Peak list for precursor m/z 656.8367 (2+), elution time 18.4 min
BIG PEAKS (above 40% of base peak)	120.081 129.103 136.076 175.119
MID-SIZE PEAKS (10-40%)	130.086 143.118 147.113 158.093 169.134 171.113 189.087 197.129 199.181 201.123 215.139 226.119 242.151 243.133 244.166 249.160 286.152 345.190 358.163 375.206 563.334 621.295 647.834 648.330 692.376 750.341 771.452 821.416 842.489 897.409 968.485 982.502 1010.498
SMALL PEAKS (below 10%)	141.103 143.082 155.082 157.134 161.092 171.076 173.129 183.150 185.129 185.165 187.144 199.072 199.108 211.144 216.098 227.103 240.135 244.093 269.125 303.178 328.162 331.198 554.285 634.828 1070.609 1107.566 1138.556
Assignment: STRFEEFLQR
Est. probability: 0.99
Other contenders: none in contention
Modified residues: none | Formula: C58H89N17O18 | Theoretical neutral mass: 1311.6571 Da | Mass error: +1.3 ppm | Backbone bonds with an ion: 8 of 9 | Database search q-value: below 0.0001 | Protein match: 2-oxoglutarate dehydrogenase complex component E1 (OGDH, Q02218) | Protein positions: 261-270 | Neutral mass: 1311.659 Da | Residues whose order the peaks leave open: S1-T2
Annotation:
175.119 → y1
120.081 → F immonium
968.485 → y7
750.341 → b6
897.409 → b7
563.334 → y4
158.093 → y1-NH3
692.376 → y5
189.087 → b2
821.416 → y6
648.330 → p-NH3++
286.152 → y2-NH3
1010.498 → b8
242.151 → internal LQ
621.295 → b5
647.834 → p-H2O++
345.190 → b3
982.502 → a8
328.162 → b3-NH3
1138.556 → b9
554.285 → y8-NH3++
161.092 → a2
171.076 → b2-H2O
303.178 → y2
1107.566 → y8-NH3

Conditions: Organism(s): Homo sapiens. Experimental condition: strain: Panc-1; material: pancreatic ductal adenocarcinoma cells; treatment: pull-down with bait Flag-PAI-1; extract: anti-Flag immunoprecipitate. Enzyme used for proteolysis: trypsin. The instrument in this experiment was Q Exactive Plus; ions were fragmented by HCD.